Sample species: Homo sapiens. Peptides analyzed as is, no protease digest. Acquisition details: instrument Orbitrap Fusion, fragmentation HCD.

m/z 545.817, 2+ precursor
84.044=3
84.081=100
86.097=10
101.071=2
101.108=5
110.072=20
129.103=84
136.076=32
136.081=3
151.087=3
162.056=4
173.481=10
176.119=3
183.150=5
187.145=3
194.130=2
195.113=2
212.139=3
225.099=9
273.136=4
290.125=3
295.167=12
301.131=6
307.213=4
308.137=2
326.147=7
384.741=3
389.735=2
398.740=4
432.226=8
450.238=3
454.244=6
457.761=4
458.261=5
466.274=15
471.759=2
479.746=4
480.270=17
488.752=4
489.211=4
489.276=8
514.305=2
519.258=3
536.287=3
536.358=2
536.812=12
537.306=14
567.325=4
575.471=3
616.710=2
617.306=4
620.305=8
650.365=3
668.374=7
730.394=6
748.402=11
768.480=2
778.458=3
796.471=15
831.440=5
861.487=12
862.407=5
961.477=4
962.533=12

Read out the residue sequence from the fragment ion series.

Precursor: m/z 545.817; charge: 2+; neutral mass: 1089.619 Da.

The y series is read from the C-terminus and starts from water plus a proton (19.018):
y2 295.167: +276.149 = a gap consistent with L/I + Y
y3 432.226: +137.059 = H
y4 519.258: +87.032 = S
y5 620.305: +101.047 = T
y6 748.402: +128.097 = K
y7 861.487: +113.085 = L/I
y8 962.533: +101.046 = T
MH+ - last y ion: 128.09 = K

Result: KTLKTSH<276.149>, incomplete where a mass is shown. L = Leu or Ile.

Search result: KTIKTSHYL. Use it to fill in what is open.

276.149 Da is YL, whose residues add up to 276.147.
The peptide's calculated mass is 1089.618 Da.

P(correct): 0.99
Identified fragments:
m/z 84.081: imm K-NH3
m/z 86.097: imm L/I
m/z 101.108: a1
m/z 110.072: imm H
m/z 136.076: imm Y
m/z 212.139: b2-H2O
m/z 295.167: y2
m/z 308.137: int. TSH-H2O
m/z 326.147: int. TSH
m/z 389.735: b7-H2O²⁺
m/z 398.740: b7²⁺
m/z 432.226: y3
m/z 454.244: int. KTSH
m/z 471.759: b8-NH3²⁺
m/z 480.270: b8²⁺
m/z 489.211: int. TSHY
m/z 519.258: y4
m/z 536.812: p-H2O²⁺
m/z 537.306: p-NH3²⁺
m/z 620.305: y5
m/z 730.394: y6-H2O
m/z 748.402: y6
m/z 768.480: a7
m/z 778.458: b7-H2O
m/z 796.471: b7
m/z 861.487: y7
m/z 962.533: y8